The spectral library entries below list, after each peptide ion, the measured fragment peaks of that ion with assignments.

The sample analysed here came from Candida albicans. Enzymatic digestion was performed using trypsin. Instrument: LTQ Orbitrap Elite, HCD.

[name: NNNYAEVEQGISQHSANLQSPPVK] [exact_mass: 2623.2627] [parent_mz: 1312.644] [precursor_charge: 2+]
m/z,Abundance,ion
136.076,6,immonium Y
147.113,6,y1
212.068,7,b2-NH3
229.095,33,b2
294.183,8,int PPV
312.193,12,
326.111,8,b3-NH3
343.138,23,b3
343.236,17,y3
422.279,9,y4-H2O
440.289,100,y4
478.204,9,a4
489.177,5,b4-NH3
506.202,19,b4
527.322,32,y5
560.215,8,b5-NH3
577.241,9,b5
655.380,7,y6
672.230,7,
689.256,15,b6-NH3
706.284,13,b6
738.359,6,
768.467,7,y7
788.324,8,b7-NH3
805.354,8,b7
882.510,9,y8
960.511,5,
1040.581,17,y10
1177.637,16,y11
1295.628,8,
1304.141,19,precursor-NH3^2+
1392.732,24,y13
1562.835,17,y15
1673.869,7,y16-NH3
1690.896,7,y16
1819.948,14,y17
1919.010,6,y18
2098.985,6,
2168.007,5,
2184.990,5,b20
Reliability: 0.99

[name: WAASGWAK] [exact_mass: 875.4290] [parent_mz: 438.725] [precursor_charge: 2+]
m/z,Abundance,ion
110.072,20,
120.082,100,
127.087,14,
129.103,44,y1-H2O
130.066,22,
130.087,23,y1-NH3
132.082,20,
136.076,22,
143.118,8,
147.114,46,y1
148.077,14,
158.096,12,
159.092,57,immonium W
170.061,34,
175.120,29,
185.130,31,
201.125,12,y2-NH3
203.119,12,
213.124,13,
215.140,7,
218.151,8,y2
230.131,10,a2
247.108,7,
255.147,8,
259.109,29,
274.122,8,
274.189,10,
276.135,8,
288.205,10,
294.183,25,
420.227,17,
502.337,24,
548.287,8,y5
549.281,24,
573.375,26,
590.329,20,
619.322,12,y6
662.367,16,
678.325,9,
690.360,18,y7
Reliability: 0.99

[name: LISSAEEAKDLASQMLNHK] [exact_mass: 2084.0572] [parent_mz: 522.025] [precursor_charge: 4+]
m/z,Abundance,ion
101.072,10,immonium Q
102.056,21,immonium E
110.072,29,immonium H
120.082,82,
129.067,13,
129.103,42,y1-H2O
130.087,13,y1-NH3
131.082,10,
147.077,26,
147.114,24,y1
157.062,16,
159.077,9,
159.092,20,
175.072,18,
175.088,42,
187.109,17,
199.182,100,a2
201.088,15,
201.125,78,
227.177,16,b2
228.099,19,
229.120,12,
239.115,11,
244.094,9,
284.174,16,y2
294.183,14,
306.162,20,
310.178,12,
334.157,9,
398.217,16,y3
511.302,13,y4
581.333,10,
642.343,25,y5
710.377,34,
813.420,24,
818.355,11,
842.923,9,y15^2+
857.435,20,y7
896.459,14,
928.468,10,y8
Reliability: 0.99

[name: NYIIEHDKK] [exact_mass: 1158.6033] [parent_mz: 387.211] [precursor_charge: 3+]
m/z,Abundance,ion
107.050,41,
110.072,100,immonium H
129.103,54,y1-H2O
130.087,23,y1-NH3
136.077,87,immonium Y
146.061,15,
147.045,11,
147.114,35,y1
175.120,42,
188.099,31,
199.182,35,
215.140,19,int IE-CO
216.067,18,
221.104,11,
233.093,18,
243.134,10,int IE
249.099,19,int EH-H2O
249.161,14,
250.120,39,a2
251.102,12,
253.094,30,int HD
259.610,21,
266.126,10,
267.110,16,int EH
275.209,33,y2
287.140,27,
304.163,24,
316.632,13,
319.668,14,y5-H2O^2+
329.149,23,
364.126,12,int EHD-H2O
381.192,11,int HDK
382.138,11,int EHD
385.216,34,y6^2+
417.248,24,
495.223,18,int IEHD
527.297,24,y4
638.327,12,y5-H2O
656.341,31,y5
769.424,22,y6
Reliability: 0.99

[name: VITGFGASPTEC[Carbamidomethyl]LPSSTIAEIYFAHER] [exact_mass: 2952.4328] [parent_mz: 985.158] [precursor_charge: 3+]
m/z,Abundance,ion
110.072,17,immonium H
120.082,54,immonium F
129.103,25,
136.077,31,immonium Y
147.114,21,
157.098,15,int SP-CO
173.129,17,
175.120,32,y1
181.098,14,int PT-H2O
185.093,20,int SP
185.166,57,a2
199.109,15,int PT
201.124,30,
213.161,37,b2
298.178,15,int LPS
316.153,20,
405.216,17,
411.225,16,
429.240,43,
441.223,18,y3
457.246,20,
488.184,17,int PTEC[Carbamidomethyl]
512.262,21,y4
659.331,30,y5
811.406,16,
822.396,36,y6
935.476,26,y7
1064.515,23,y8
1100.591,17,
1111.034,16,y19^2+
1135.557,53,y9
1137.557,18,
1173.599,18,
1190.617,18,
1301.652,18,
1312.634,29,
1313.619,26,
1349.675,16,y11
1523.754,16,y13
1620.817,100,y14
Reliability: 0.99